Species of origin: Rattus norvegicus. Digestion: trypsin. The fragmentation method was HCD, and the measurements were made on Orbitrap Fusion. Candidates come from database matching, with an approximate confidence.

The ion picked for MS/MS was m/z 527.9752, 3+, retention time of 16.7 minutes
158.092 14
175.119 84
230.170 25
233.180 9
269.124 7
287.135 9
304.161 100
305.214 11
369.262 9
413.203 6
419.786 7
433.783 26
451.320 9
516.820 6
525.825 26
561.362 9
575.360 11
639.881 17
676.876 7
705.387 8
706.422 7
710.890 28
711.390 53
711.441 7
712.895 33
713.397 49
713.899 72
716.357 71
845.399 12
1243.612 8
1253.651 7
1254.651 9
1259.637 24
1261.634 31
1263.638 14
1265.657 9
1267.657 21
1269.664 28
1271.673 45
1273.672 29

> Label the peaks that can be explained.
{"175.119": "y1 +R", "304.161": "y2 +E", "716.357": "y6", "845.399": "y7 +E", "369.262": "b1^2+ +(+304.21)-K(+304.21)", "433.783": "b2^2+ +E", "525.825": "b4^2+ +PS", "575.360": "b5^2+ +V", "639.881": "b6^2+ +E", "158.092": "y1-17", "287.135": "y2-17", "516.820": "b4-18^2+", "413.203": "int EPSV", "305.214": "whole tag"}

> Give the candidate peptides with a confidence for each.
(+304.21)-K(+304.21)EPSVEER
Confidence in the match: secure

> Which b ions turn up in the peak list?
b1, b2, b4, b5 and b6.

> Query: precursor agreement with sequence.
The theoretical m/z is 527.9746, which gives an error of +1.2 ppm.

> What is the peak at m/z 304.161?
m/z 304.161 represents y2, namely the last 2 residues (ER), charge 1+.